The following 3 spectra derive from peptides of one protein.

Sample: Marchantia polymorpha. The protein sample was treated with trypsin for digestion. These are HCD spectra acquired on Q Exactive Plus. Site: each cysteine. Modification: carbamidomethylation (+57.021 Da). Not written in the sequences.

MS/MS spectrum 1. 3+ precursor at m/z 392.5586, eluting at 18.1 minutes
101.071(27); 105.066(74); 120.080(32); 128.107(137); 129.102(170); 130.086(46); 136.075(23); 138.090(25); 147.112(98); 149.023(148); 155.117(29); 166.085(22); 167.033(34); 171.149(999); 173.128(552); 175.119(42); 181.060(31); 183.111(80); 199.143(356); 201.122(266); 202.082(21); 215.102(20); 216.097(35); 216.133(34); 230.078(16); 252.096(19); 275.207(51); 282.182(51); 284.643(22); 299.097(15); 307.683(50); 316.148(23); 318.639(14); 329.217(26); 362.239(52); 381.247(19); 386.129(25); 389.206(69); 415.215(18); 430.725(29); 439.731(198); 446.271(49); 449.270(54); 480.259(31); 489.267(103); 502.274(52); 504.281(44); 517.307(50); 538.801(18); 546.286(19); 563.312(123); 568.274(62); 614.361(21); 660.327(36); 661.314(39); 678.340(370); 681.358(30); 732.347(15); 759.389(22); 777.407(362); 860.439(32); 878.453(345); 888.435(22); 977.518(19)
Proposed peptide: VVVTVDNSSKK
Match confidence: very high
Fragment annotation: {"y1-H2O": 129.102, "y1-NH3": 130.086, "y1": 147.112, "a2": 171.149, "int VT-CO": 173.128, "int VT-H2O": 183.111, "b2": 199.143, "int VT": 201.122, "int NS": 202.082, "int VD": 215.102, "y4-H2O++": 216.133, "int DN": 230.078, "y2": 275.207, "int TVD": 316.148, "y3": 362.239, "b4-H2O": 381.247, "y7++": 389.206, "int VTVD": 415.215, "y8-H2O++": 430.725, "y8++": 439.731, "y4": 449.270, "y9-H2O++": 480.259, "y9++": 489.267, "y10++": 538.801, "y5-NH3": 546.286, "y5": 563.312, "y6-H2O": 660.327, "y6-NH3": 661.314, "y6": 678.340, "y7-H2O": 759.389, "y7": 777.407, "y8-H2O": 860.439, "y8": 878.453, "y9": 977.518}

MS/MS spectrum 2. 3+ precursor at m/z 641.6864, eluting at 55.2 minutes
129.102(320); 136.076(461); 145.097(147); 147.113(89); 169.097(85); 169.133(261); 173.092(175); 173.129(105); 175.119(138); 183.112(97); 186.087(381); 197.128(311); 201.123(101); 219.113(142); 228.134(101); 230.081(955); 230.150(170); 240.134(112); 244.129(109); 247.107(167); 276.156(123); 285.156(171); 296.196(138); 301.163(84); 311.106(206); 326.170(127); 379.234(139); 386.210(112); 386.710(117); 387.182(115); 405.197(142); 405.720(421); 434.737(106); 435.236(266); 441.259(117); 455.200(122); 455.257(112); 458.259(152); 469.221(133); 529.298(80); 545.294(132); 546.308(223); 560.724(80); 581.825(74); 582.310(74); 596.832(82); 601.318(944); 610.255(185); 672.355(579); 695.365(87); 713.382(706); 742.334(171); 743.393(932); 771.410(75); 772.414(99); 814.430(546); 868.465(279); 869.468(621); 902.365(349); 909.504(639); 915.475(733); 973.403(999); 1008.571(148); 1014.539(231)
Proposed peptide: TKEVSPAPVVTAAAPVEEK
Match confidence: very high
Fragment annotation: {"y1-H2O": 129.102, "int TA-CO": 145.097, "y1": 147.113, "int PA": 169.097, "int PV-CO": 169.133, "int TA": 173.092, "int VT-CO": 173.129, "int VT-H2O": 183.112, "int PV": 197.128, "int VT": 201.123, "b2": 230.150, "int AAP": 240.134, "int TAA": 244.129, "y2": 276.156, "int PVV": 296.196, "y5++": 301.163, "int PVE": 326.170, "y3-H2O": 387.182, "y3": 405.197, "b8++": 405.720, "b9++": 455.257, "b4": 458.259, "b5": 545.294, "b11-H2O++": 546.308, "b12-H2O++": 581.825, "y12-H2O++": 596.832, "y5": 601.318, "y6": 672.355, "b7-H2O": 695.365, "b7": 713.382, "y7": 743.393, "y8": 814.430, "b9": 909.504, "y9": 915.475, "b10": 1008.571, "y10": 1014.539}
Likely interfering peptide: YM(ox)ACCLMYR, charge 2, m/z 642.26; its peaks: y1 175.119, b2 311.106, y3 469.221, y4 582.310, y5 742.334, y6 902.365, y7 973.403

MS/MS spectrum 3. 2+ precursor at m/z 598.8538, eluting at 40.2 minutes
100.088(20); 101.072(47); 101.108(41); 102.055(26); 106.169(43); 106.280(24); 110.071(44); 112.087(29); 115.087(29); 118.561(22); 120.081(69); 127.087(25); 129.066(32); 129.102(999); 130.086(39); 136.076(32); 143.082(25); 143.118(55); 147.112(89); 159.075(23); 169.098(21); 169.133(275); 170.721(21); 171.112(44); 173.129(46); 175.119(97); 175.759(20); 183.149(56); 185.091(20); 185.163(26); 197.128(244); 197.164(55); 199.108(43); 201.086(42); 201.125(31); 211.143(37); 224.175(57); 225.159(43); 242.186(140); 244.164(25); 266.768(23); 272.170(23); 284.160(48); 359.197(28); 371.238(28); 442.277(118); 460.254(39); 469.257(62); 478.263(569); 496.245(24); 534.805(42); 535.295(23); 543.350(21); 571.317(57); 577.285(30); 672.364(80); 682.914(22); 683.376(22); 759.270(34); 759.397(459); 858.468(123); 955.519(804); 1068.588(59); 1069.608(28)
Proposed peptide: KLPVSTEAPVR
Match confidence: very high
Fragment annotation: {"a1": 101.108, "Imm-E": 102.055, "Imm-R-NH3": 112.087, "int AP": 169.098, "int PV-CO": 169.133, "y1": 175.119, "int LP-CO": 183.149, "int PV": 197.128, "int EA": 201.086, "int LP": 211.143, "b2-H2O": 224.175, "b2-NH3": 225.159, "b2": 242.186, "int PVS": 284.160, "y3": 371.238, "y4": 442.277, "y9-H2O++": 469.257, "y9++": 478.263, "y10++": 534.805, "y5": 571.317, "y6": 672.364, "y7": 759.397, "y8": 858.468, "y9": 955.519}

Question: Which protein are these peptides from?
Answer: CRAL-TRIO domain-containing protein (AXG93_725s1190, A0A176WE05).

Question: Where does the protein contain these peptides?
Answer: TKEVSPAPVVTAAAPVEEK (232-250), KLPVSTEAPVR (725-735), VVVTVDNSSKK (746-756).

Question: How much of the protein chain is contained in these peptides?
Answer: 41/769 residues (5%).